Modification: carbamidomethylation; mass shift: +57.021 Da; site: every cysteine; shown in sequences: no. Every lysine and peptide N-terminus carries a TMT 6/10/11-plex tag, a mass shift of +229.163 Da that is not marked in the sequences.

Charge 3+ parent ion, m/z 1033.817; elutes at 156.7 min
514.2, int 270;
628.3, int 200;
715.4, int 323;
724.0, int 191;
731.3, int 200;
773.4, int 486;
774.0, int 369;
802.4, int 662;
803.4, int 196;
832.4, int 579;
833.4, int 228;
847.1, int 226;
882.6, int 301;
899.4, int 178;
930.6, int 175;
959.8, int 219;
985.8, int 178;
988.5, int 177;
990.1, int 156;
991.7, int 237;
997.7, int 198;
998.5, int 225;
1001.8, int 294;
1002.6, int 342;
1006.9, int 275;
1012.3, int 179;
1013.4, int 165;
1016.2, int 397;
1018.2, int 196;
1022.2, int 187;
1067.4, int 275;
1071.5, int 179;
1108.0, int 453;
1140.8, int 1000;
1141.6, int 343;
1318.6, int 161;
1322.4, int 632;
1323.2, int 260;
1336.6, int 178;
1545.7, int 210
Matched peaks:
514.2 y5
628.3 y6 +N
715.4 y7 +S
802.4 y8 +S
1002.6 y10 +TV
1336.6 y13 +SSC
731.3 b5
832.4 b6 +T
1318.6 b10
724.0 b11^2 +Q
1545.7 b12 +V
773.4 b12^2
847.1 b13^2 +F
882.6 b14^2 +A
1322.4 b23^2
1140.8 b19-18^2
803.4 y8 iso1
833.4 b6 iso1
Top candidate: ADM(+15.99)PATPNFQQVFASSCTVSSNGPGQR 90%
Monoisotopic mass: 3098.4389 Da; Bond coverage: 13 of 26; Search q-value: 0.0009; Protein: Tensin-3 (Tns3, Q5SSZ5); Residues: 905-931; Observed mass: 3098.429 Da

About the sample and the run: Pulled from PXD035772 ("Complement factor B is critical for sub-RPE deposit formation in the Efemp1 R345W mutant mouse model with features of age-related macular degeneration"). Species: Mus musculus. Digest: trypsin. Instrument: Orbitrap Fusion Lumos, CID. Fragment m/z values are accurate only to about 0.5.